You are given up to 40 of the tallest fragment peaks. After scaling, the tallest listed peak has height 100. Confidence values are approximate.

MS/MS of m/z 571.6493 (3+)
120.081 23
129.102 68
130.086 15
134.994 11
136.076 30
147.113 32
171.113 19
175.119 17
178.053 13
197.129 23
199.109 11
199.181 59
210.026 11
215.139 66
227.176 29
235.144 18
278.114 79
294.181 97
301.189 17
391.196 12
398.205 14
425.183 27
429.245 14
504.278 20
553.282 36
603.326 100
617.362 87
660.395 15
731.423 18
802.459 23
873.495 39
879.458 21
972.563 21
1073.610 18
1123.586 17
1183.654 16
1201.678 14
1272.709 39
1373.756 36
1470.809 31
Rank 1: ELPTAQTVAAKPSPFR (confidence 99%)
Molecular formula: C77H125N21O23; Precursor mass error: +0.2 ppm; Share of listed intensity explained: 38%; Backbone bonds with an ion: 11 of 15; Protein: Low-affinity phosphate transporter PHO90 (PHO90, P39535); Residues: 90-105; Organism: Saccharomyces cerevisiae; Residues whose order the peaks leave open: E1-L2, P12-F15
Peak labels: 120.081 F immonium | 175.119 y1+ | 215.139 a2+ | 398.205 internal PTAQ | 603.326 y5+ | 731.423 y6+ | 802.459 y7+ | 873.495 y8+ | 972.563 y9+ | 1073.610 y10+ | 1183.654 y11-H2O+ | 1201.678 y11+ | 1272.709 y12+ | 1373.756 y13+ | 1470.809 y14+

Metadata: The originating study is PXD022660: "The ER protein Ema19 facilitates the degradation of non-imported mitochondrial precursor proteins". Species in the dataset: Chlamydomonas reinhardtii and Saccharomyces cerevisiae. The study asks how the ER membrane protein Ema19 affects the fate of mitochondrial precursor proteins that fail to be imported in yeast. Experimental condition: material: cell lysate; medium: full medium with 2% glucose; extract: GFP-Trap co-immunoprecipitation, on-bead tryptic digest. Cleavage enzyme: trypsin. Note that the instrument was Q Exactive HF. Fragment m/z values are singly charged equivalents where a charge could be assigned, and as recorded otherwise.